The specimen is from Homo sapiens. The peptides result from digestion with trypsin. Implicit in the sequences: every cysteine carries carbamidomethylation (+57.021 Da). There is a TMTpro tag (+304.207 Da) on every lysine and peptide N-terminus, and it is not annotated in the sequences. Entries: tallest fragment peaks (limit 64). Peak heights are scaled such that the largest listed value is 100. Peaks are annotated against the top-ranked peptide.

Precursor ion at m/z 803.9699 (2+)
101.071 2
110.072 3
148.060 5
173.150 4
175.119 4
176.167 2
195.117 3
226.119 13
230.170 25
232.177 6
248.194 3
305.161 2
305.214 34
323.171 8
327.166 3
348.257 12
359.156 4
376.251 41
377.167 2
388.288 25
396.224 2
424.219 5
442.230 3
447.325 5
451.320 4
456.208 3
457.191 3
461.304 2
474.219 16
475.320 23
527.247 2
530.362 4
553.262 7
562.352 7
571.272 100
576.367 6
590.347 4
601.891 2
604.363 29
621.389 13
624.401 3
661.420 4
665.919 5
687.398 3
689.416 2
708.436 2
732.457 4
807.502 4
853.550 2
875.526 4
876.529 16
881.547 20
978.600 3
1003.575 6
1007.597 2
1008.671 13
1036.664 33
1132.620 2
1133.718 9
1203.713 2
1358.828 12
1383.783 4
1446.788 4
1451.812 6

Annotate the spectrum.
y1 +E 148.060, y3 +QT 377.167, y4 +P 474.219, y5 +P 571.272, y6 +K 1003.575, y7 +E 1132.620, b1 +A 376.251, b2 +V 475.320, b3 +E 604.363, b4 +K 1036.664, b5 +P 1133.718, b7 +PQ 1358.828, y3-18 359.156, y4-18 456.208, y4-17 457.191, y5-18 553.262, a1 348.257, a2 447.325, a3 576.367, a4 1008.671, internal PQ 226.119, internal PPQ 323.171, internal PQT 327.166, internal PPQT 424.219, internal KP 530.362, internal EK 562.352, internal VEK 661.420, Imm-Q 101.071, intact tag 305.214

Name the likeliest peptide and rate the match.
AVEKPPQTE (99%)

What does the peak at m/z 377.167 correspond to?
Ion y3 is the peak at m/z 377.167: the last 3 residues (QTE), charge 1+.

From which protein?
Liver carboxylesterase 1 (CES1, P23141), residues 555 to 563.